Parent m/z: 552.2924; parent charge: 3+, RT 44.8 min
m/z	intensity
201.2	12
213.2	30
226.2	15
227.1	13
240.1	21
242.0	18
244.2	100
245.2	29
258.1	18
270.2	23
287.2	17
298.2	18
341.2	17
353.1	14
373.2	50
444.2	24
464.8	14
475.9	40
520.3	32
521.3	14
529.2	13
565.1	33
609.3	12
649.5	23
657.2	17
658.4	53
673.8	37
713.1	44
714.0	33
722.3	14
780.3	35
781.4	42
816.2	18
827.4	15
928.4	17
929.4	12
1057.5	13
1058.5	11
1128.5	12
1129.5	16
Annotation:
m/z 373.2: y3
m/z 520.3: y4
m/z 657.2: y5
m/z 827.4: y7
m/z 928.4: y8
m/z 464.8: y8²⁺
m/z 1057.5: y9
m/z 529.2: y9²⁺
m/z 353.1: y9³⁺
m/z 1128.5: y10
m/z 565.1: y10²⁺
m/z 722.3: y12²⁺
m/z 213.2: b2
m/z 341.2: b3
m/z 258.1: y2-H2O
m/z 521.3: y4 M+1
m/z 929.4: y8 M+1
Suggested sequence: VLQWAETGIHFPEK
Chance of being right: 0.99
Modified residues: none
Calculated mass: 1653.8515 Da
Matched intensity: 34%
Cleavages seen: 9 of 13
Species: Bacillus subtilis
Measured neutral mass: 1653.855 Da
Order taken from the database: V1-L2, G8-I9, P12-K14

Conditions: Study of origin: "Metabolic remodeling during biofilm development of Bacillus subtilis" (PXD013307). Organism of origin: Bacillus subtilis subsp. subtilis NCIB 3610 = ATCC 6051 = DSM 10. Conditions of this sample: strain: NCIB 3610; material: pellicle biofilm cells; time: 32 h. Peptides were generated by digestion with trypsin. Fragment ions were generated by HCD. Fragment m/z values are accurate only to about 0.5.